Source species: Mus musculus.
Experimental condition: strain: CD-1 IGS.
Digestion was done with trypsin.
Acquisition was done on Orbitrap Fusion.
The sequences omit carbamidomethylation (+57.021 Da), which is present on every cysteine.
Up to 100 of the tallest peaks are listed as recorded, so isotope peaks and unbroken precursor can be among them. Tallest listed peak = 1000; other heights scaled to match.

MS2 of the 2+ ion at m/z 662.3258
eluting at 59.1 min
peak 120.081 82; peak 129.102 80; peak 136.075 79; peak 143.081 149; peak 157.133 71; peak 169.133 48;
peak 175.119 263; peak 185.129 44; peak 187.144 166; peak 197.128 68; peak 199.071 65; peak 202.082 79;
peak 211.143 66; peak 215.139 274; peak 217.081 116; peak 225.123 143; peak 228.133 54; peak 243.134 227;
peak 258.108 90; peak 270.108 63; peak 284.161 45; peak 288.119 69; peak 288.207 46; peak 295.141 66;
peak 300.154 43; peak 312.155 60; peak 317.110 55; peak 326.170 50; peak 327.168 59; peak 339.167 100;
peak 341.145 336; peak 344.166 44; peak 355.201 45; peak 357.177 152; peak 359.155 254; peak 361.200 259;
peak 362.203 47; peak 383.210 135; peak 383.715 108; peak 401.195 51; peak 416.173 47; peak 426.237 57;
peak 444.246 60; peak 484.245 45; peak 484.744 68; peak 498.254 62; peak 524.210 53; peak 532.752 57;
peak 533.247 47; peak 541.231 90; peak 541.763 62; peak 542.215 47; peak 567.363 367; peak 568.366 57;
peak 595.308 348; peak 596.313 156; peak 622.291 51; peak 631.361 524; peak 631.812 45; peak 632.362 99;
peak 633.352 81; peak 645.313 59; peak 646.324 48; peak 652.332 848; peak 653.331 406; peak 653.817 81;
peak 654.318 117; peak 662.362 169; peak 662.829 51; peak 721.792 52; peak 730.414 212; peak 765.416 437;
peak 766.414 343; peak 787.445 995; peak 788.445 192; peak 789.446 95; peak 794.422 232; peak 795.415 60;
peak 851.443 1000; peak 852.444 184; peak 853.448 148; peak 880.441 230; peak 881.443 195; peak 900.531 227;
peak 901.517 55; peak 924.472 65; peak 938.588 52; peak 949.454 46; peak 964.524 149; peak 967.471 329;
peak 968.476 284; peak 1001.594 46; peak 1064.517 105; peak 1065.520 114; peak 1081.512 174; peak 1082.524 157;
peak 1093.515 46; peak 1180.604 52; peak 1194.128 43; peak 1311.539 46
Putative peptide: (fo)-TLNSDLGPHWR
Estimated probability: 80%
Alternatives: T(fo)LNSDLGPHWR (confidence 10%)
Localization is not certain.
Peak annotations for the first candidate: y1 175.119; a2 215.139; b2-H2O 225.123; b2 243.134; int NSD 317.110; b3-H2O 339.167; y2-NH3 344.166; b3 357.177; y2 361.200; y2 iso1 362.203; y6^2 383.210; y6^2 iso1 383.715; y8^2 484.245; y3 498.254; y9-NH3^2 532.752; b5-H2O 541.231; b5-NH3 542.215; y4 595.308; y4 iso1 596.313; y5 652.332; y5 iso1 653.331; precursor-NH3^2 653.817; b6-H2O 654.318; y6 765.416; y6 iso1 766.414; y7 880.441; y7 iso1 881.443; y8-H2O 949.454; y8 967.471; y8 iso1 968.476; y9 1081.512; y9 iso1 1082.524